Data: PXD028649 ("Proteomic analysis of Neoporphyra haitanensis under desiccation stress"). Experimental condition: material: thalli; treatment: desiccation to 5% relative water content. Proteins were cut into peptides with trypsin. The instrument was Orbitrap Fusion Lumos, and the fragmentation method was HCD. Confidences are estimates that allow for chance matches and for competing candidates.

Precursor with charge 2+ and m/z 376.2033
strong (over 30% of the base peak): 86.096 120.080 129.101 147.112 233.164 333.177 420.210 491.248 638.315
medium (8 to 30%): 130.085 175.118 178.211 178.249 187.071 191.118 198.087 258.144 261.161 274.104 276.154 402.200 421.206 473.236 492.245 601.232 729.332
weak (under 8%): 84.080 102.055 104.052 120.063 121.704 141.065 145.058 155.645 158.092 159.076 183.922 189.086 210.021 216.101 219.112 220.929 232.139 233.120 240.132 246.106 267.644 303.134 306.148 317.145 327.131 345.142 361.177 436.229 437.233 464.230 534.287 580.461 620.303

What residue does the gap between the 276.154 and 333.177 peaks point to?
Subtraction gives 57.023, which matches the residue mass of glycine (G) (57.021).

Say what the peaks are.
147.112 y1
276.154 y2
333.177 y3
420.210 y4
491.248 y5
638.315 y6
261.161 b2
129.101 y1-H2O
130.085 y1-NH3
258.144 y2-H2O
402.200 y4-H2O
473.236 y5-H2O
620.303 y6-H2O
233.164 a2
141.065 int. AS-H2O
159.076 int. AS
187.071 int. GE
191.118 int. FA-CO
219.112 int. FA
274.104 int. SGE
306.148 int. FAS
345.142 int. ASGE
84.080 Imm-K-NH3
86.096 Imm-L/I
102.055 Imm-E
120.080 Imm-F

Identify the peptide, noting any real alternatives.
IFASGEK [almost certain]

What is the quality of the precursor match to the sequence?
The error is +1.1 ppm, given a calculated m/z of 376.2029.

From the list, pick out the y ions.
y1, y2, y3, y4, y5 and y6.